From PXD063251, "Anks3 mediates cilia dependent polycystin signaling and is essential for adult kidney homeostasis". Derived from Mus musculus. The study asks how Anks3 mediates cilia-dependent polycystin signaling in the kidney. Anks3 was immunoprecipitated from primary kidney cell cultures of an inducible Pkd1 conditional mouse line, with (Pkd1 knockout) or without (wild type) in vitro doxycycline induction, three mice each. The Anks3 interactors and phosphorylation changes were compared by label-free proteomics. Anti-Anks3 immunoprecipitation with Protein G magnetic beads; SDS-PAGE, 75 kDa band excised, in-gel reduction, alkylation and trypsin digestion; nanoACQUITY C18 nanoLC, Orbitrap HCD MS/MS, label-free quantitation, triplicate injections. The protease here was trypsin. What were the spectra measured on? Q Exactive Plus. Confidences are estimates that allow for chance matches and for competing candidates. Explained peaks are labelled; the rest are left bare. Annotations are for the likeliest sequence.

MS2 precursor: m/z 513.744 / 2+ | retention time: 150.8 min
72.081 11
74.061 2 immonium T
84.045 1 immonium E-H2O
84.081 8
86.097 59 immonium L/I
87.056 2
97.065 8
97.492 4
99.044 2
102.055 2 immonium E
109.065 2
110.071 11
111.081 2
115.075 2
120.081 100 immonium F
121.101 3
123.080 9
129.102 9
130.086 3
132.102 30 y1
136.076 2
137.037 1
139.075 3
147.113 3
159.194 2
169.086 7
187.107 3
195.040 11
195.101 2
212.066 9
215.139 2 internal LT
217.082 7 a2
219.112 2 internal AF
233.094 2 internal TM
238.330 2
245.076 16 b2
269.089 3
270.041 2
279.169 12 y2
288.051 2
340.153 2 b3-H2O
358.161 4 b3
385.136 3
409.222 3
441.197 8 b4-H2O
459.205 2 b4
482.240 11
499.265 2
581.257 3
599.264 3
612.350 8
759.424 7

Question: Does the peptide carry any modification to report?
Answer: No.

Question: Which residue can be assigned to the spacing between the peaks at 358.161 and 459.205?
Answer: The gap amounts to 101.044; the matching residue is threonine (T) at residue mass 101.048.

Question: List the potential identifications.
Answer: DELTMSAFL, 0.98

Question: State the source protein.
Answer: Scinderin (Scin, Q60604), residues 448 to 456.